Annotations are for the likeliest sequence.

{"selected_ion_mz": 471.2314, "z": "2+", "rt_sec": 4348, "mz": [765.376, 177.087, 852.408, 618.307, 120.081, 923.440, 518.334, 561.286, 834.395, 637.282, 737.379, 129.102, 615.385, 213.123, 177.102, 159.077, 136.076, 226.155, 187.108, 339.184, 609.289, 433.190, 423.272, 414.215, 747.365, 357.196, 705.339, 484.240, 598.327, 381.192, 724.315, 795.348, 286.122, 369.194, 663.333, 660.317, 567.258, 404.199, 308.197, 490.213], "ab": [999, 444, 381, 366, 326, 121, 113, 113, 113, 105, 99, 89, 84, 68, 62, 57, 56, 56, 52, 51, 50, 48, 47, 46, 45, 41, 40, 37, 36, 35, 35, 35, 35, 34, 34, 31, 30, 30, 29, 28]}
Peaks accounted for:
120.081	Imm-F
159.077	y2-H2O
177.087	y2
226.155	b2
286.122	int PMG
339.184	b3-H2O
357.196	b3
414.215	b4
433.190	int PMGF
490.213	int PMGFG
561.286	b5
567.258	y6-H2O
618.307	b6
637.282	int PMGFGF
737.379	a7
747.365	b7-H2O
765.376	b7
795.348	y8-H2O
834.395	b8-H2O
852.408	b8
Suggested sequence: KPMGFGFSA, probability 99%
PTMs: none; Theoretical neutral mass: 940.4477 Da; Precursor mass error: +0.6 ppm; Share of listed intensity explained: 76%; Bonds covered: 7 of 8; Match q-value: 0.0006; Protein: Stabilin-1 (STAB1, Q9NY15); Residues: 2504-2512; Precursor neutral mass: 940.448 Da

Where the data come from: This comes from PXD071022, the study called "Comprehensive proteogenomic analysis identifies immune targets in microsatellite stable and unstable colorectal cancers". The sample was sourced from Homo sapiens. Sample details: material: primary tumor tissue (colon); clinical group: colorectal adenocarcinoma; extract: HLA class I peptides (W6/32 immunoprecipitation). The peptides were measured without protease digestion. Instrument | Orbitrap Ascend.